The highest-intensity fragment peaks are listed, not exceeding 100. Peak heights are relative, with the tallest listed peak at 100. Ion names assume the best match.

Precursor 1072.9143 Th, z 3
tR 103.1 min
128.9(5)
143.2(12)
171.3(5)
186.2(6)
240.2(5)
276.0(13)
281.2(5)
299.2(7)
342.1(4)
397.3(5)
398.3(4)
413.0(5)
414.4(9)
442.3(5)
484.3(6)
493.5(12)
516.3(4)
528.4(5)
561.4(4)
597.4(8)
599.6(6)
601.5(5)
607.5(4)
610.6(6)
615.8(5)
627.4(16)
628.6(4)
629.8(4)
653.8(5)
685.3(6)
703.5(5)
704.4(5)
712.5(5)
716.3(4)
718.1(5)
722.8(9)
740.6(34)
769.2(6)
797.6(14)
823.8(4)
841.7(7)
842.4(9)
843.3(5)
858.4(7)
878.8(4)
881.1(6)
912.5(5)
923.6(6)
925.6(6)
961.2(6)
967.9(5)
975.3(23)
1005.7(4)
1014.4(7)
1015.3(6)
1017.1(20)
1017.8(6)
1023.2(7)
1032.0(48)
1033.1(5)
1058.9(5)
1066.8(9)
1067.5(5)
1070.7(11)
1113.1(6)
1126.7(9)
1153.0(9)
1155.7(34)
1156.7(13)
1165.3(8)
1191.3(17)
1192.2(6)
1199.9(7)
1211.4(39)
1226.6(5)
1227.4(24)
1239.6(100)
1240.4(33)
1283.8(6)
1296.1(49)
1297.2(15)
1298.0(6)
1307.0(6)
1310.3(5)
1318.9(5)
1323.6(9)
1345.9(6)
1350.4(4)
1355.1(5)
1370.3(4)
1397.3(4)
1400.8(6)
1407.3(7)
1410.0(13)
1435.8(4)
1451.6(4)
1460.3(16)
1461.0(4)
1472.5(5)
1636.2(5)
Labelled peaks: 276.0: y2; 1155.7: y10; 1239.6: y22^2; 1296.1: y23^2; 186.2: b2; 299.2: b3; 528.4: b5; 627.4: b6; 740.6: b7; 797.6: b8; 1307.0: b13; 718.1: b14^2; 975.3: b18^2; 1032.0: b19^2; 1350.4: b25^2; 1156.7: y10 isotope
Assignment: GKITQVIGPVVDVQFDDHLPEILNALETR
Est. probability: 99%
Mods: none | Formula: C144H234N38O45 | Precursor error: +0.6 ppm | Matched intensity: 38% | Cleavages seen: 12 of 28 | Species: Methylorubrum extorquens | Neutral mass: 3215.721 Da | Stretches of unproven order: G1-K2, T4-Q5, P9-V13, F15-H18, P20-A25, L26-E27, T28-R29

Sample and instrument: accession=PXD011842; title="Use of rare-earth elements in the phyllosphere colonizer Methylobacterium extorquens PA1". organism=Methylorubrum extorquens PA1. Conditions of this sample: strain: PA1; material: bacterial cells. The proteins underwent trypsin digestion. The mass spectrometer used was Orbitrap Fusion, with HCD as the fragmentation method. The fragment scans are low resolution (about ±0.5 m/z).